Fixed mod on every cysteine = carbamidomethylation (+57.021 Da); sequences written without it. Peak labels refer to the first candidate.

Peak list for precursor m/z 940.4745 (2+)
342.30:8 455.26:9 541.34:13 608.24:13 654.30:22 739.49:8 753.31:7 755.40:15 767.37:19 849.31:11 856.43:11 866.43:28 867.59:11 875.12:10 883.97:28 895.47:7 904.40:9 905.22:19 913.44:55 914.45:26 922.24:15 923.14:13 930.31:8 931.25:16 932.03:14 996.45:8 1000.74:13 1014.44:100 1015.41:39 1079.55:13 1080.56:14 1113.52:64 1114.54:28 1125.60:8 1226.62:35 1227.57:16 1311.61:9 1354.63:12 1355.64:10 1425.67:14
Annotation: b4 = 455.26, y5 = 608.24, b6 = 654.30, a7 = 739.49, y6 = 755.40, b7 = 767.37, b8-NH3 = 849.31, y7 = 856.43, b8 = 866.43, b8 iso1 = 867.59, y16-H2O^2 = 875.12, y16^2 = 883.97, y8-H2O = 895.47, y8 = 913.44, y8 iso1 = 914.45, p-H2O^2 = 931.25, y9-H2O = 996.45, y9 = 1014.44, y9 iso1 = 1015.41, y10 = 1113.52, y10 iso1 = 1114.54, b11 = 1125.60, y11 = 1226.62, y11 iso1 = 1227.57, y12 = 1354.63, y12 iso1 = 1355.64, y13 = 1425.67
Peptide candidates:
* LPEDAQLVTGTFSCTLK 99%
Monoisotopic mass: 1878.9397 Da | Matched intensity: 80% | Residues whose order the peaks leave open: P2-D4, S13-K17

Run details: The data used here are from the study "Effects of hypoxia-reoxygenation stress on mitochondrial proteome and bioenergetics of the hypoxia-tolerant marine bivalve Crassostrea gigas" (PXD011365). Biological source: Magallana gigas. Sample details: material: gill mitochondria; extract: phosphoprotein-enriched mitochondrial proteins. The proteins underwent trypsin digestion. Fragment m/z values are accurate only to about 0.5.